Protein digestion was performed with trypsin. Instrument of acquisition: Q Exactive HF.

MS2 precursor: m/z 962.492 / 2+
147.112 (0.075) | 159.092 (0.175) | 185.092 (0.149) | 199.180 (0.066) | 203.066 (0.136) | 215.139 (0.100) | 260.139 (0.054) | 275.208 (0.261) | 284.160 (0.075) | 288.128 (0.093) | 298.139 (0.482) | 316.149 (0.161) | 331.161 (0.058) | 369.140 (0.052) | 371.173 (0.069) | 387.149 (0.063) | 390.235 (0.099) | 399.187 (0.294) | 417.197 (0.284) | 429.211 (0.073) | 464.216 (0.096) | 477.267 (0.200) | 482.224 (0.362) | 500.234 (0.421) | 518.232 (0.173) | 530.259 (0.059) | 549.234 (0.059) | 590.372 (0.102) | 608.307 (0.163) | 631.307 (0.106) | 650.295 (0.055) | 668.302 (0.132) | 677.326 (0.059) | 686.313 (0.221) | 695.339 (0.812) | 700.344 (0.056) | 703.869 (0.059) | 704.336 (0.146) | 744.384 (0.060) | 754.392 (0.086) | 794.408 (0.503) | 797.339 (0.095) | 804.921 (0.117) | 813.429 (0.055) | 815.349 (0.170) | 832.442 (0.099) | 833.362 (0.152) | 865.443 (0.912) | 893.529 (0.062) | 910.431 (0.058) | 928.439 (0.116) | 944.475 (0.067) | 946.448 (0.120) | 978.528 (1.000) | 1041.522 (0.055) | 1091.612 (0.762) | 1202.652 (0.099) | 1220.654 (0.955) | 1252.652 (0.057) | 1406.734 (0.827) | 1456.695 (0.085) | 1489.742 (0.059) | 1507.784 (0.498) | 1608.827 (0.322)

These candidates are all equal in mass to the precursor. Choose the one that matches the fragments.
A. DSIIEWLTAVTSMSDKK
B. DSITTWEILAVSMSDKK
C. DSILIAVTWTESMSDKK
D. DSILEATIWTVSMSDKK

DSITTWEILAVSMSDKK, listed as B. Matches (b and y ions) = 10 for A, 22 for B, 10 for C and 11 for D.

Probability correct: 0.99
Identified fragments: 147.112 -> y1; 159.092 -> W immonium; 203.066 -> b2; 215.139 -> IT internal; 275.208 -> y2; 298.139 -> b3-H2O; 316.149 -> b3; 331.161 -> SDK internal; 390.235 -> y3; 399.187 -> b4-H2O; 417.197 -> b4; 429.211 -> WEI internal; 477.267 -> y4; 500.234 -> b5-H2O; 530.259 -> TWEI internal; 608.307 -> y5; 677.326 -> y6-H2O; 686.313 -> b6-H2O; 695.339 -> y6; 703.869 -> y12++; 754.392 -> y13++; 794.408 -> y7; 804.921 -> y14++; 815.349 -> b7-H2O; 833.362 -> b7; 865.443 -> y8; 928.439 -> b8-H2O; 946.448 -> b8; 978.528 -> y9; 1041.522 -> b9-H2O; 1091.612 -> y10; 1202.652 -> y11-H2O; 1220.654 -> y11; 1406.734 -> y12; 1507.784 -> y13; 1608.827 -> y14